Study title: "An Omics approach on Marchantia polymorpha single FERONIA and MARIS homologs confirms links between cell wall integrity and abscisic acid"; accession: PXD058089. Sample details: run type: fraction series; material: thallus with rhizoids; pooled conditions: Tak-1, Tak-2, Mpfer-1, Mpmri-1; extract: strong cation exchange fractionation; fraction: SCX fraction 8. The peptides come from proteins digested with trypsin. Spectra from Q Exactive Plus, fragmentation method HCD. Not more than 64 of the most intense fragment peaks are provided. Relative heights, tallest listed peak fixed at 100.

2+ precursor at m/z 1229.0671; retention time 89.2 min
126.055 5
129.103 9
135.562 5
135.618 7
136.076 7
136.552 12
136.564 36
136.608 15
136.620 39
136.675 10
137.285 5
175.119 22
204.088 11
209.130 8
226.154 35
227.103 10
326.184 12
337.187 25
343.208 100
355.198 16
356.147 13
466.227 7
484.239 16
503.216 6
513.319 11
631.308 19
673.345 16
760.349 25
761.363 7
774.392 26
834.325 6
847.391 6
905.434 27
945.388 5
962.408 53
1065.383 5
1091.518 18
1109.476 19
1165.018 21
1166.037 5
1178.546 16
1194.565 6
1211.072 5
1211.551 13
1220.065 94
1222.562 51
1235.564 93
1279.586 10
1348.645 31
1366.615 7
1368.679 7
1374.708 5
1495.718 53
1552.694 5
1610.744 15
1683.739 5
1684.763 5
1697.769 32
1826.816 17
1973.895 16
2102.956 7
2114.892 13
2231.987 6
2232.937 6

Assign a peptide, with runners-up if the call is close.
KPEEFESDFIGSWMTC[Carbamidomethyl]GIPAR
ID confidence: almost certain

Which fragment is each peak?
175.119 (y1) | 209.130 (b2-NH3) | 226.154 (b2) | 227.103 (PE internal) | 326.184 (y3-NH3) | 337.187 (b3-H2O) | 343.208 (y3) | 355.198 (b3) | 356.147 (PEE internal) | 466.227 (b4-H2O) | 484.239 (b4) | 503.216 (PEEF internal) | 513.319 (y5) | 631.308 (b5) | 673.345 (y6) | 760.349 (b6) | 774.392 (y7) | 847.391 (b7) | 905.434 (y8) | 945.388 (b8-NH3) | 962.408 (b8) | 1091.518 (y9) | 1109.476 (b9) | 1165.018 (y20^2) | 1178.546 (y10) | 1194.565 (a10) | 1220.065 (parent-H2O^2) | 1222.562 (b10) | 1235.564 (y11) | 1279.586 (b11) | 1348.645 (y12) | 1366.615 (b12) | 1495.718 (y13) | 1552.694 (b13) | 1610.744 (y14) | 1683.739 (b14) | 1697.769 (y15) | 1826.816 (y16) | 1973.895 (y17) | 2231.987 (y19)

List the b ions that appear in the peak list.
b2, b3, b4, b5, b6, b7, b8, b9, b10, b11, b12, b13 and b14.